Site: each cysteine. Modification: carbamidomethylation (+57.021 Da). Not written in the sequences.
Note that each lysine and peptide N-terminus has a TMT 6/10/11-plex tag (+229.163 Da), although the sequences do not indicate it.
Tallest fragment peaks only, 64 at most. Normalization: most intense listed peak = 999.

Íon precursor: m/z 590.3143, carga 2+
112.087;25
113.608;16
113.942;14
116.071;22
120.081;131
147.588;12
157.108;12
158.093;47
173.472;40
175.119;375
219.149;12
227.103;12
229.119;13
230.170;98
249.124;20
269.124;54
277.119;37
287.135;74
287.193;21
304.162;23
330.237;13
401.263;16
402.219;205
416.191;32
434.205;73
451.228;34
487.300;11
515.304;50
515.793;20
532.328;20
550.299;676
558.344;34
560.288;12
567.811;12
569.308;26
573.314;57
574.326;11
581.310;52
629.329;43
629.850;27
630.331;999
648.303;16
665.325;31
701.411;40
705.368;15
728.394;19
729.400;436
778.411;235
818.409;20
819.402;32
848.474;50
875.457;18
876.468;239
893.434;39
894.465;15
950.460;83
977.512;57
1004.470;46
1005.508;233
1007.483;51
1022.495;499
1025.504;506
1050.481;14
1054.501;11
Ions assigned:
630.331 → b4
550.299 → y4
729.400 → b5
175.119 → y1
876.468 → b6
778.411 → y6
1005.508 → b7
402.219 → b2
120.081 → imm F
230.170 → intact tag
287.135 → y2-NH3
434.205 → y3-NH3
977.512 → a7
581.310 → p-H2O++
515.304 → b3
848.474 → a6
158.093 → y1-NH3
893.434 → y7
277.119 → internal FE
451.228 → y3
665.325 → y5
112.087 → imm R-NH3
304.162 → y2
287.193 → b1
249.124 → internal FE-CO
648.303 → y5-NH3
229.119 → internal DL
157.108 → y1-H2O
Peptide call: GDLDVFER [almost certain]
Modified residues: only the fixed ones
Calculated monoisotopic mass: 1178.6134 Da
Intensity explained: 70%
From protein: Uncharacterized protein (CHLRE_02g079300v5, A8IAJ1)
Location: 419-426

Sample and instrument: The sample is from Chlamydomonas reinhardtii. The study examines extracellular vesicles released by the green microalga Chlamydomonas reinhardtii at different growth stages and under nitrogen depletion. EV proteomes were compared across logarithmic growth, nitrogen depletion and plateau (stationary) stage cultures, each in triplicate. Recorded for this sample: material: extracellular vesicles from culture medium. Digestion was done with trypsin. The instrument was Orbitrap Fusion, and the fragmentation method was HCD.